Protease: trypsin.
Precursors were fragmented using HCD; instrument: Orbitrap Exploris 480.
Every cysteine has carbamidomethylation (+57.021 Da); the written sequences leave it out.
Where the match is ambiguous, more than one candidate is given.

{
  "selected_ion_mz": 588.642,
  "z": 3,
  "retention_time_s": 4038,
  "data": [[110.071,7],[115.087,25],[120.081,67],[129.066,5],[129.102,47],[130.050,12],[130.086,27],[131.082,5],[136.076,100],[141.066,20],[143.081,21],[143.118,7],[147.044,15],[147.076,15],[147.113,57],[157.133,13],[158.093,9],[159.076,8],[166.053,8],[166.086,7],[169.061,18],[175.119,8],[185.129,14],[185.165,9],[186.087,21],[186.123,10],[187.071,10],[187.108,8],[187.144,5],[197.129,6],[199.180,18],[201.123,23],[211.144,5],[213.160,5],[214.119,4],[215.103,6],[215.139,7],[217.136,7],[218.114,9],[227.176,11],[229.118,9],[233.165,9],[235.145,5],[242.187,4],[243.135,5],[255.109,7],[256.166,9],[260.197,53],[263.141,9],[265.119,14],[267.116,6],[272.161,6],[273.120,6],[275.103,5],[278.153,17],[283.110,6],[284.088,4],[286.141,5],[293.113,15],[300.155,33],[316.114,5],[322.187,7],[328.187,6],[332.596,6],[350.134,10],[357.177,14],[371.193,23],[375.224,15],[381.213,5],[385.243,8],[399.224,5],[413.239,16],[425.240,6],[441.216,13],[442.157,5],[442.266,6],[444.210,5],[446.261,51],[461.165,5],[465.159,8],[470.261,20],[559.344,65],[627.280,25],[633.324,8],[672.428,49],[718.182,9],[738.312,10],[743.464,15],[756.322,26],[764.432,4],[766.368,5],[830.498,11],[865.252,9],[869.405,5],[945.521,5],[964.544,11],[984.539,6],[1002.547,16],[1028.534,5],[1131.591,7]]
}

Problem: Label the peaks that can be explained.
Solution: 147.113 -> y1 | 260.197 -> y2 | 375.224 -> y3 | 446.261 -> y4 | 559.344 -> y5 | 672.428 -> y6 | 743.464 -> y7 | 830.498 -> y8 | 945.521 -> y9 | 1002.547 -> y10 | 1131.591 -> y11 | 143.081 -> b2 | 256.166 -> b3 | 371.193 -> b4 | 470.261 -> b5 | 633.324 -> b6 | 129.102 -> y1-H2O | 130.086 -> y1-NH3 | 242.187 -> y2-H2O | 984.539 -> y10-H2O | 115.087 -> a2 | 442.266 -> a5 | 131.082 -> int SA-CO | 141.066 -> int SA-H2O | 157.133 -> int AL-CO | 159.076 -> int SA | 169.061 -> int EG-H2O | 185.129 -> int AL | 187.071 -> int EG | 187.108 -> int DV-CO | 199.180 -> int LI-CO | 201.123 -> int LD-CO | 215.103 -> int DV | 227.176 -> int LI | 229.118 -> int LD | 235.145 -> int VY-CO | 263.141 -> int VY | 265.119 -> int YE-CO | 272.161 -> int SAL | 275.103 -> int YE-H2O | 293.113 -> int YE | 300.155 -> int ALD | 328.187 -> int LDV | 350.134 -> int YEG | 385.243 -> int SALI | 399.224 -> int ALDV | 413.239 -> int LIAD | 465.159 -> int YEGD | 136.076 -> imm. Y

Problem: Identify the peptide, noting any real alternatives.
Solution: AALDVYEGDSALIADIK
Chance of being right: 0.99